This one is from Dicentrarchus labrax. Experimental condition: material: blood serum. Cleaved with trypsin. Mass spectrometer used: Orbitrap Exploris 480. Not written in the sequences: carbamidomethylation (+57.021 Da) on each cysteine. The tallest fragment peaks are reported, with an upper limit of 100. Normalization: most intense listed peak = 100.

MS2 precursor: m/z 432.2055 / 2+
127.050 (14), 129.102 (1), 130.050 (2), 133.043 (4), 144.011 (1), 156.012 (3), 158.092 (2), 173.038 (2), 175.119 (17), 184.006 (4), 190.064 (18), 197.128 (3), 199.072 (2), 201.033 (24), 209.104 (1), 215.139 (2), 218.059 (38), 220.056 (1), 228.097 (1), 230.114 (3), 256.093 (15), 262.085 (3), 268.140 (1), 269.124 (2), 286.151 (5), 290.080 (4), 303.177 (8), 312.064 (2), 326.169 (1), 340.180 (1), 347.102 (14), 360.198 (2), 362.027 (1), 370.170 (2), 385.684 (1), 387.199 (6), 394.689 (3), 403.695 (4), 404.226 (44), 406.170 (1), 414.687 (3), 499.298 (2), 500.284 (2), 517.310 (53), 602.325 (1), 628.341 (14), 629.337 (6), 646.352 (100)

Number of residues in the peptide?
7 residues long.

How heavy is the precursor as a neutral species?
Multiplying (m/z − 1.00728) by 2 gives a neutral mass of 862.396 Da.

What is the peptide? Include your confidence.
GCEITQR [0.99]

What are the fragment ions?
175.119 y1, 303.177 y2, 404.226 y3, 517.310 y4, 646.352 y5, 403.695 y6^2, 218.059 b2, 347.102 b3, 158.092 y1-NH3, 286.151 y2-NH3, 387.199 y3-NH3, 499.298 y4-H2O, 500.284 y4-NH3, 628.341 y5-H2O, 394.689 y6-H2O^2, 190.064 a2, 197.128 int(IT-H2O), 215.139 int(IT), 230.114 int(TQ), 262.085 int(CE-CO), 290.080 int(CE), 133.043 immonium C(cam)

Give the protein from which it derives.
Complement component C8 beta chain (A0A8P4GIN7), residues 910 to 916; it is shared, with other genes numbering 3.

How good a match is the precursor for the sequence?
The error is -0.3 ppm, given a calculated m/z of 432.2056.

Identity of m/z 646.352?
mz=646.352; ion=y5; description=the last 5 residues (EITQR), charge 1+

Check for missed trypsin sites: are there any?
It has none.